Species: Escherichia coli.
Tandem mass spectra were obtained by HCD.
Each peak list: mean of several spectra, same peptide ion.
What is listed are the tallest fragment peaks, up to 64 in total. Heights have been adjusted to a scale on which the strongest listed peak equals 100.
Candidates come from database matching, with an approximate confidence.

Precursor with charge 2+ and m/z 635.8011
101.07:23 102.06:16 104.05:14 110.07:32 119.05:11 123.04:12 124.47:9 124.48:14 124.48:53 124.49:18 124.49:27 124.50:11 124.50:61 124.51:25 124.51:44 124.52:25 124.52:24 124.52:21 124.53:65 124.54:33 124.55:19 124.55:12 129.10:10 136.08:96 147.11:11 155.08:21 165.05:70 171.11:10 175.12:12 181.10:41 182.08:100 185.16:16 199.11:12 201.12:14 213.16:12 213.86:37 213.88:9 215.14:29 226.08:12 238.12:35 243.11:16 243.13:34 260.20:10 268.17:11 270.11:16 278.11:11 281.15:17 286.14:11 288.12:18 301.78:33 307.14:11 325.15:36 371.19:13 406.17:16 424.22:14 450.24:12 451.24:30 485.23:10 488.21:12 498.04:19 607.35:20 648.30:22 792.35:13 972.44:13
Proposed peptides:
1) IEQNYSGPTVY | 99%
Modifications: none
Formula: C57H83N13O20
Intensity explained: 26%
Taxon: Escherichia coli
Order not fixed by the main ion series: I1-E2, S6-G7, P8-T9
Ion assignments:
101.07 23 Imm-Q
102.06 16 Imm-E
104.05 14 unassigned
110.07 32 unassigned
119.05 11 unassigned
123.04 12 unassigned
124.47 9 unassigned
124.48 14 unassigned
124.48 53 unassigned
124.49 18 unassigned
124.49 27 unassigned
124.50 11 unassigned
124.50 61 unassigned
124.51 25 unassigned
124.51 44 unassigned
124.52 25 unassigned
124.52 24 unassigned
124.52 21 unassigned
124.53 65 unassigned
124.54 33 unassigned
124.55 19 unassigned
124.55 12 unassigned
129.10 10 unassigned
136.08 96 Imm-Y
147.11 11 unassigned
155.08 21 unassigned
165.05 70 unassigned
171.11 10 unassigned
175.12 12 unassigned
181.10 41 unassigned
182.08 100 y1
185.16 16 unassigned
199.11 12 unassigned
201.12 14 unassigned
213.16 12 unassigned
213.86 37 unassigned
213.88 9 unassigned
215.14 29 a2
226.08 12 unassigned
238.12 35 unassigned
243.11 16 unassigned
243.13 34 b2
260.20 10 unassigned
268.17 11 unassigned
270.11 16 unassigned
278.11 11 unassigned
281.15 17 y2
286.14 11 unassigned
288.12 18 unassigned
301.78 33 unassigned
307.14 11 unassigned
325.15 36 unassigned
371.19 13 b3
406.17 16 int QNY
424.22 14 unassigned
450.24 12 unassigned
451.24 30 unassigned
485.23 10 b4
488.21 12 unassigned
498.04 19 unassigned
607.35 20 unassigned
648.30 22 b5
792.35 13 b7
972.44 13 b9-H2O